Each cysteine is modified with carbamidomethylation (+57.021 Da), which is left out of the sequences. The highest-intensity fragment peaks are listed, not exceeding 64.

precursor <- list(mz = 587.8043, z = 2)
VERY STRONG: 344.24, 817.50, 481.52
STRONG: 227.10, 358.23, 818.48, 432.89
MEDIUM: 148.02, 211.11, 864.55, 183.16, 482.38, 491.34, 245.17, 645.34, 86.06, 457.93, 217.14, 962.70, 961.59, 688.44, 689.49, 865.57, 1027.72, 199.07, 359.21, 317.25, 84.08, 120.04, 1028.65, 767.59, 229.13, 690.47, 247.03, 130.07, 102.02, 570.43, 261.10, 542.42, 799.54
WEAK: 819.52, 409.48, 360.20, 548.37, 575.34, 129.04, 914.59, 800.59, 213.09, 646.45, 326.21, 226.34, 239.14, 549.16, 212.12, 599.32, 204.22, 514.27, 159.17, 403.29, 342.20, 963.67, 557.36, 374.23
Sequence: KPDFSLEPLE [almost certain]
PTMs: none | Formula: C54H83N11O18 | Matched intensity: 30% | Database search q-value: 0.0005 | Species: Toxoplasma gondii | Observed mass: 1173.594 Da
Annotated peaks: 86.06 is immonium L/I | 120.04 is immonium F | 130.07 is y1-H2O | 148.02 is y1 | 226.34 is b2 | 261.10 is y2 | 358.23 is y3 | 359.21 is y3 M+1 | 457.93 is b8 2+ | 557.36 is b5-H2O | 575.34 is b5 | 688.44 is b6 | 799.54 is b7-H2O | 817.50 is b7 | 818.48 is b7 M+1 | 914.59 is b8 | 1027.72 is b9

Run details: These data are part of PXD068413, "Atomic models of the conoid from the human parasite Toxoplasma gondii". The specimen is from Toxoplasma gondii. Protease for the digest: trypsin. Data acquired on Orbitrap Eclipse. The fragment scans are low resolution (about ±0.5 m/z).